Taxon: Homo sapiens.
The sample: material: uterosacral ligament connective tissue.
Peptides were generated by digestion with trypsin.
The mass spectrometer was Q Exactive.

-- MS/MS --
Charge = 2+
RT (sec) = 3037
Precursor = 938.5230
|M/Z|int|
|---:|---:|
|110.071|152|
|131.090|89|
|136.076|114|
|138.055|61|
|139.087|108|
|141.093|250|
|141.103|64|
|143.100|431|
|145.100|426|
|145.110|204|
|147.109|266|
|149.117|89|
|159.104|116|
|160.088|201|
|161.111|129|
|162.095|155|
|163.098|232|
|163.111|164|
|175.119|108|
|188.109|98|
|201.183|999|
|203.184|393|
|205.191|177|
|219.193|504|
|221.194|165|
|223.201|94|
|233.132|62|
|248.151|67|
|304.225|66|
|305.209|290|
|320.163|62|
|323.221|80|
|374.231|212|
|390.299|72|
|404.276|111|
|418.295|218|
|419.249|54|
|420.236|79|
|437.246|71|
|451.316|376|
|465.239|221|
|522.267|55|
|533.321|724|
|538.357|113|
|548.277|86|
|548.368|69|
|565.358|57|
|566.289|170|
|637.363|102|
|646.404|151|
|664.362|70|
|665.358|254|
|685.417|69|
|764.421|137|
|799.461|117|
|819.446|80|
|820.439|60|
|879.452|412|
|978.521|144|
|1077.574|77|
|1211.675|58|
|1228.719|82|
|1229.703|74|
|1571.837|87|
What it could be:
1. (itraq8)-C(cam)TVVDVVNFSK(itraq8) [near certain]
PTMs: an iTRAQ 8-plex tag on the N-terminus, carbamidomethylation on C1 and an iTRAQ 8-plex tag on K11; Formula: C69[13C]14H138N20[15N]2O24S; Explained intensity: 22%; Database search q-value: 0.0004; Neutral mass: 1875.031 Da; Peptide ends: one end was not made by the enzyme; Order taken from the database: F9-S10
Interpreted peaks: {"whole tag": 305.209, "a1": 437.246, "y1": 451.316, "b1": 465.239, "b2-H2O": 548.277, "b2": 566.289, "a3": 637.363, "b3": 665.358, "y3": 685.417, "b4": 764.421, "y4": 799.461, "b5": 879.452, "b6": 978.521}